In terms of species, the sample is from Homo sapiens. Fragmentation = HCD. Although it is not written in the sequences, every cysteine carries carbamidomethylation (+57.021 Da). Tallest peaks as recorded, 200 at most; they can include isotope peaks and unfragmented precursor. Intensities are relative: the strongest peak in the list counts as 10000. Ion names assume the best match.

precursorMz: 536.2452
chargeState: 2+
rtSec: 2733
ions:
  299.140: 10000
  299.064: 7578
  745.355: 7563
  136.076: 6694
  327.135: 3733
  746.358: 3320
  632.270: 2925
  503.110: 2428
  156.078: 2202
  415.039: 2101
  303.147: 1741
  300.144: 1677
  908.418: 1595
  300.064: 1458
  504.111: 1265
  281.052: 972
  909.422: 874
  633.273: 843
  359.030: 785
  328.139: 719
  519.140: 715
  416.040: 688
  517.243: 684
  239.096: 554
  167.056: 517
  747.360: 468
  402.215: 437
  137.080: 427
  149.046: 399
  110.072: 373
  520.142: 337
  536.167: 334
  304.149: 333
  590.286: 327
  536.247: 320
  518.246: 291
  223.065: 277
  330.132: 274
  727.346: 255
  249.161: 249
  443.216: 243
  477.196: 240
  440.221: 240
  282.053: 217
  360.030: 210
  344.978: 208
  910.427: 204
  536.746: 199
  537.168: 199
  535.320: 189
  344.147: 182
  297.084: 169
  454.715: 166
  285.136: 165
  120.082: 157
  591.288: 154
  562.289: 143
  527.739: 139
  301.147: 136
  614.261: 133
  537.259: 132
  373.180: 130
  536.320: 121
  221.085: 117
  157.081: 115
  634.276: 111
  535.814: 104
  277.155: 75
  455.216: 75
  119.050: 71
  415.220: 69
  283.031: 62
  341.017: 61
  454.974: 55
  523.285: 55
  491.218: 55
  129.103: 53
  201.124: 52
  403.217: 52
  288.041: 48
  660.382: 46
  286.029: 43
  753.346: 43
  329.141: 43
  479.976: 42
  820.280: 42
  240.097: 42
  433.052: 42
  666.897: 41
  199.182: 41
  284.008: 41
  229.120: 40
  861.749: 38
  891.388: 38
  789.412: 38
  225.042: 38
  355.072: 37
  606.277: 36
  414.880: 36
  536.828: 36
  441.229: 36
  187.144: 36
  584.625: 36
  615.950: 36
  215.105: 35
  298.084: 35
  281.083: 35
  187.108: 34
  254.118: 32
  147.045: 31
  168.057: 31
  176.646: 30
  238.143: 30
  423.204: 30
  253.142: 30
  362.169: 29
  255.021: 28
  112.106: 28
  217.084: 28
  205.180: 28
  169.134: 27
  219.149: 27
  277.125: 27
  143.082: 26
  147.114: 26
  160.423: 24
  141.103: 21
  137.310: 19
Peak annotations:
  110.07 imm(H)
  120.08 imm(F)
  136.08 imm(Y)
  137.08 imm(Y) iso1
  156.08 y1+
  157.08 y1+ iso1
  187.11 internal DV-CO
  201.12 internal ID-CO
  215.11 internal DV
  229.12 internal ID
  249.16 internal YI-CO
  277.16 internal YI
  285.14 y2-H2O+
  299.14 a2+
  300.14 a2+ iso1
  301.15 a2+ iso2
  303.15 y2+
  304.15 y2+ iso1
  327.14 b2+
  328.14 b2+ iso1
  329.14 b2+ iso2
  330.13 internal DDV
  344.15 internal IDD
  373.18 y6++
  402.22 y3+
  403.22 y3+ iso1
  440.22 b3+
  441.23 b3+ iso1
  443.22 internal IDDV
  454.72 y7++
  455.22 y7++ iso1
  517.24 y4+
  518.25 y4+ iso1
  536.25 p++
  536.75 p++ iso1
  614.26 y5-H2O+
  632.27 y5+
  633.27 y5+ iso1
  634.28 y5+ iso2
  727.35 y6-H2O+
  745.36 y6+
  746.36 y6+ iso1
  747.36 y6+ iso2
  908.42 y7+
  909.42 y7+ iso1
  910.43 y7+ iso2
Best hit: YYIDDVFH 99%
Elemental formula: C52H66N10O15; Calculated mass: 1070.4709 Da; Matched intensity: 67%; Backbone bonds with an ion: 7 of 7; Source protein: GTP-binding protein Rit1 (RIT1, Q92963); Location: 169-176; Precursor neutral mass: 1070.476 Da